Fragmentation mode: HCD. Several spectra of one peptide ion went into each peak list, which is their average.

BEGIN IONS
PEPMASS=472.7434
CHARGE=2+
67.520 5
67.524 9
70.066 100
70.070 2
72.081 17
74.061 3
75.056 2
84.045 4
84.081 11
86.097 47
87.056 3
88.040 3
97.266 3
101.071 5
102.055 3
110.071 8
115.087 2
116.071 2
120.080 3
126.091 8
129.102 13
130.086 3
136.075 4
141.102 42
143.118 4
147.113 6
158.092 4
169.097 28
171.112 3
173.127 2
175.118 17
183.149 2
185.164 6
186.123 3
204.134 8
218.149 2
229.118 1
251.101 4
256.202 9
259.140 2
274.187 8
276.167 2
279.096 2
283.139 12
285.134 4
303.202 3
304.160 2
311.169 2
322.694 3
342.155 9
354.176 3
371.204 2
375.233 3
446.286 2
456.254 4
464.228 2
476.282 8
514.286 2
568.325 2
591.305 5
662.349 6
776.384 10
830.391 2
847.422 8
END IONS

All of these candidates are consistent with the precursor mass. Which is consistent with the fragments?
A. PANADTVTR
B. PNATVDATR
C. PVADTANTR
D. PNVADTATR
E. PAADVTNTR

Select A (PANADTVTR).

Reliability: 99%
Fragment assignments:
m/z 175.118: y1
m/z 276.167: y2
m/z 375.233: y3
m/z 476.282: y4
m/z 591.305: y5
m/z 662.349: y6
m/z 776.384: y7
m/z 847.422: y8
m/z 169.097: b2
m/z 283.139: b3
m/z 354.176: b4
m/z 158.092: y1-NH3
m/z 259.140: y2-NH3
m/z 830.391: y8-NH3
m/z 141.102: a2
m/z 464.228: prec-NH3++
m/z 70.066: imm P
m/z 72.081: imm V
m/z 74.061: imm T
m/z 87.056: imm N
m/z 88.040: imm D